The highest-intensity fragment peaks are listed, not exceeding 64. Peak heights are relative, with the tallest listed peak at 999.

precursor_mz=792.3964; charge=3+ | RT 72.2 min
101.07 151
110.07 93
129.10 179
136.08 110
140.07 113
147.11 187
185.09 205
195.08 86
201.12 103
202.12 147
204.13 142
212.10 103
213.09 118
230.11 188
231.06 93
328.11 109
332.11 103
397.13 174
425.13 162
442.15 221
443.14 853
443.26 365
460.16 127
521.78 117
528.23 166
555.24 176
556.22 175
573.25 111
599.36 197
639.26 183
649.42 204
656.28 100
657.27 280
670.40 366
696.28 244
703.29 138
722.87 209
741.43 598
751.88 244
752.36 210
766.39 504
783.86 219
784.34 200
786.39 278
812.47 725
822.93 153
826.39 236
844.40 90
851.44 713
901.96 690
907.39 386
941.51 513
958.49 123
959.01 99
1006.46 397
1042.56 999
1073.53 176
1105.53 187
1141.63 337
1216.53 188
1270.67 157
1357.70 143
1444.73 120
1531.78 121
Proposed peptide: QTDDLTGLSSSEVTEAAARPAAGK (firm, 99%)
Elemental formula: C97H163N29O40
Share of listed intensity explained: 75%
Bonds covered: 19 of 23
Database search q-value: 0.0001
Protein match: DNA-directed RNA polymerase subunit beta' (rpoC, Q9KV29)
Organism: Vibrio cholerae
Measured neutral mass: 2374.167 Da
Order not shown by the fragments: Q1-T2, P20-A22
Identified fragments:
a1: 101.07
y1-H2O: 129.10
y1: 147.11
int. LS: 201.12
a2: 202.12
y2: 204.13
b2-H2O: 212.10
b2-NH3: 213.09
b2: 230.11
int. DD: 231.06
b3-NH3: 328.11
int. TDD: 332.11
b4-H2O: 442.15
b4-NH3: 443.14
y5: 443.26
b4: 460.16
y11++: 521.78
b5-H2O: 555.24
b5-NH3: 556.22
b5: 573.25
y6: 599.36
b6-H2O: 656.28
b6-NH3: 657.27
y7: 670.40
y15++: 722.87
y8: 741.43
y16++: 766.39
prec-H2O+++: 786.39
y9: 812.47
y17++: 822.93
b8-H2O: 826.39
b8: 844.40
y18++: 851.44
y19++: 901.96
y10: 941.51
y11: 1042.56
y22++: 1073.53
y12: 1141.63
b12-H2O: 1216.53
y13: 1270.67
y14: 1357.70
y15: 1444.73
y16: 1531.78

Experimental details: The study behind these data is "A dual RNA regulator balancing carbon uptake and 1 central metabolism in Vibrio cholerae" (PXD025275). Taxonomy: Vibrio cholerae O1 biovar El Tor str. N16961. Conditions of this sample: material: cell lysate immunoprecipitate; genotype: wild type with empty vector control; treatment: anti-FLAG pull-down; medium: LB; time: mid-log phase. Proteins were subjected to digestion with trypsin. The peptide ions were fragmented by HCD; the mass spectrometer was Q Exactive Plus.